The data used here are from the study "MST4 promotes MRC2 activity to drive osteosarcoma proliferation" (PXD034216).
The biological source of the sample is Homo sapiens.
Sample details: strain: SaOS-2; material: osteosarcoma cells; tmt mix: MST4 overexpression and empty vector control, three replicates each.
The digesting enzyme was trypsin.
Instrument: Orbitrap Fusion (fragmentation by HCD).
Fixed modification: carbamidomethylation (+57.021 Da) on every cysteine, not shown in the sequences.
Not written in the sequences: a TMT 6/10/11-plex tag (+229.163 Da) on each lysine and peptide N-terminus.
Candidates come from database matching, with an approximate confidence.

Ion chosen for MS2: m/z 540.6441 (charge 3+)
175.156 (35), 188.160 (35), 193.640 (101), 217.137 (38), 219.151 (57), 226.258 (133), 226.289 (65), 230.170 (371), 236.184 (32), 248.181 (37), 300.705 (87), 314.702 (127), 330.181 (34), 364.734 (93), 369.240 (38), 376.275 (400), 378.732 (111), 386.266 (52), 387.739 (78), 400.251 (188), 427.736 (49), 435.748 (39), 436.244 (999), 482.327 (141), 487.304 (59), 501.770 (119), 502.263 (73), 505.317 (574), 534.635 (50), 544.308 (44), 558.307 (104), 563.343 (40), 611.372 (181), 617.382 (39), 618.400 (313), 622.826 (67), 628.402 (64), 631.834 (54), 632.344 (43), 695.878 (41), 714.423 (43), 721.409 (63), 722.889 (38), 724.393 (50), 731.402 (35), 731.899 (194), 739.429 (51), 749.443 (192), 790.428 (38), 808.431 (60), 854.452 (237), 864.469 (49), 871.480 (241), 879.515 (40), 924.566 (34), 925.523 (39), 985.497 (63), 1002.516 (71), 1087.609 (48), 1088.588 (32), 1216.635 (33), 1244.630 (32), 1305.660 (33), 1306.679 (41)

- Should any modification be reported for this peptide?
  No, nothing to report.

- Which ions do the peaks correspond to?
  436.244 is b5^2 | 505.317 is y2 | 376.275 is y1 | 230.170 is tag ion | 618.400 is y3 | 871.480 is b5 | 854.452 is b5-NH3 | 749.443 is y4 | 611.372 is b3-NH3 | 482.327 is b2-NH3 | 314.702 is b3^2 | 501.770 is b6^2 | 378.732 is b4^2 | 558.307 is b7^2 | 193.640 is b1^2 | 1002.516 is b6 | 622.826 is b8^2 | 628.402 is b3 | 985.497 is b6-NH3 | 487.304 is y2-H2O | 386.266 is b1 | 739.429 is b4-NH3 | 534.635 is precursor-H2O^3 | 427.736 is b5-NH3^2 | 864.469 is y5 | 1216.635 is y8-H2O

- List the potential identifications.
  1) RIEQDMLEK [0.99]

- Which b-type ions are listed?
  b1, b3, b4, b5, b6, b7 and b8.